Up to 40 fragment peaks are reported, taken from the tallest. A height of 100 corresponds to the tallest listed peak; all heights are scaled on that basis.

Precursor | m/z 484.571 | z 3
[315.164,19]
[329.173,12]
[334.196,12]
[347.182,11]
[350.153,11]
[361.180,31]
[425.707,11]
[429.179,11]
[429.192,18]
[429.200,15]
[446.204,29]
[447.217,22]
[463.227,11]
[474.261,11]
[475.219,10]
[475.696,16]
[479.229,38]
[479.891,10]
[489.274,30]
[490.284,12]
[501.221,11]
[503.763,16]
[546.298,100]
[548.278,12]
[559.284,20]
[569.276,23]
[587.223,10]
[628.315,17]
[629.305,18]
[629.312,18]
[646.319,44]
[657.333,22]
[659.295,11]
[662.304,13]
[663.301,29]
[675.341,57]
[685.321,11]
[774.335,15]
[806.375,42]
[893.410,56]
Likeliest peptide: KGEMLSMEGKGER (0.99)
PTMs: none | Formula: C58H102N18O21S2 | Calculated mass: 1450.6908 Da | Matched intensity: 66% | Backbone bonds with an ion: 9 of 12 | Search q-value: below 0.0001 | Source protein: Large ribosomal subunit assembly factor BipA (bipA, A0A444W4A9) | Protein positions: 421-433 | Neutral mass: 1450.691 Da
Labelled peaks: 361.180 y3, 489.274 y4, 546.298 y5, 675.341 y6, 806.375 y7, 893.410 y8, 447.217 y8++, 503.763 y9++, 569.276 y10++, 662.304 y12++, 315.164 b3, 446.204 b4, 559.284 b5, 646.319 b6, 657.333 y6-H2O, 329.173 y6-H2O++, 429.179 b4-NH3, 628.315 b6-H2O, 629.305 b6-NH3

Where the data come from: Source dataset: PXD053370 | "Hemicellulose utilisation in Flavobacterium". Species of origin: Flavobacterium sp. F52. Conditions of this sample: strain: DSM2064 (UW101); material: whole cells; medium: minimal A medium with xyloglucan. Peptides were produced with trypsin as the protease. Run on Orbitrap Fusion.